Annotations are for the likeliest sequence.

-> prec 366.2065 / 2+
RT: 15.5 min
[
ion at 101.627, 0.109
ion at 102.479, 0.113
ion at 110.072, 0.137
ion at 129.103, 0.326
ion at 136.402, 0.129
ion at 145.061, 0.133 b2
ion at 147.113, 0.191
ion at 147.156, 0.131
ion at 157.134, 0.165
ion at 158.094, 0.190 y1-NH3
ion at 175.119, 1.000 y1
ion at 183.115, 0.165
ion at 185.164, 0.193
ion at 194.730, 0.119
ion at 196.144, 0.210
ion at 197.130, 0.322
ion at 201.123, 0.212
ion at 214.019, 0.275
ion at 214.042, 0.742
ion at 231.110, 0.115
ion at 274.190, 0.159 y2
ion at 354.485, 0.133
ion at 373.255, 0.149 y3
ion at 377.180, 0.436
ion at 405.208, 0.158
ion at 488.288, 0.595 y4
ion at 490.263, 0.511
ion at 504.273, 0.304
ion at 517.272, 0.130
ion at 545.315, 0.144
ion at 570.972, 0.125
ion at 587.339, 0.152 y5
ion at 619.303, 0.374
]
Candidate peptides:
  SGVDVVR	confident
Mods: none
Formula: C30H54N10O11
Precursor mass error: +1.5 ppm
Explained intensity: 28%
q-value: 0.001
Measured neutral mass: 730.398 Da
Order taken from the database: S1-G2

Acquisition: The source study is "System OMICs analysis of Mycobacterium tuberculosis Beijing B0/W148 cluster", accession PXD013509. The material is from Mycobacterium tuberculosis. The sample: material: cells; medium: Middlebrook 7H9 with OADC; extract: whole-cell lysate, in-gel trypsin digest. Protease: trypsin. Spectra were acquired on Q Exactive.